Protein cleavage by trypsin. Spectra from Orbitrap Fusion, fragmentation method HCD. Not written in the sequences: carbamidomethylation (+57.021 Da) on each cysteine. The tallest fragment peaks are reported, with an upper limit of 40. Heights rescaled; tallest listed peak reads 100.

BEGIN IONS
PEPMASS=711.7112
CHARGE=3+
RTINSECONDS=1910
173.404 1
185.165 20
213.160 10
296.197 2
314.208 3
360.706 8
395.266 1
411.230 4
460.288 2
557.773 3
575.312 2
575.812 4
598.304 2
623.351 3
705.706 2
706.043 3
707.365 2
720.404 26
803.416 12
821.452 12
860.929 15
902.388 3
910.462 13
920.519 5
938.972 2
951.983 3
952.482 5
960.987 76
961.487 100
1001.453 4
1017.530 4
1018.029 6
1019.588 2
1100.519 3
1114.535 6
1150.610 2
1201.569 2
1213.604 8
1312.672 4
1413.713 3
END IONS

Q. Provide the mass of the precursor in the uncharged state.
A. 2132.112 Da, calculated as (m/z − 1.00728) × 3.

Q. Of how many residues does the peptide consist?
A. Number of residues: 19.

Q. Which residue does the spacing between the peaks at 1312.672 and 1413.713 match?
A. Delta = 101.041; match: threonine (T) (residue mass 101.048).

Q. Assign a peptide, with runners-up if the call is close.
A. VITVDGEREDVVTPYLTAR, probability 99%

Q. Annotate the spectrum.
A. y4 at 460.29 | y5 at 623.35 | y6 at 720.40 | y6²⁺ at 360.71 | y7 at 821.45 | y7²⁺ at 411.23 | y8 at 920.52 | y9 at 1019.59 | y14²⁺ at 803.42 | y15²⁺ at 860.93 | y16²⁺ at 910.46 | y17²⁺ at 960.99 | y18²⁺ at 1017.53 | b2 at 213.16 | b3 at 314.21 | b10 at 1114.54 | b10²⁺ at 557.77 | b11 at 1213.60 | b12 at 1312.67 | b13 at 1413.71 | b13²⁺ at 707.37 | y17-H2O²⁺ at 951.98 | y17-NH3²⁺ at 952.48 | b3-H2O at 296.20 | b4-H2O at 395.27 | b11-H2O²⁺ at 598.30 | a2 at 185.17 | precursor-H2O³⁺ at 705.71 | precursor-NH3³⁺ at 706.04 | y17²⁺ 13C at 961.49 | y18²⁺ 13C at 1018.03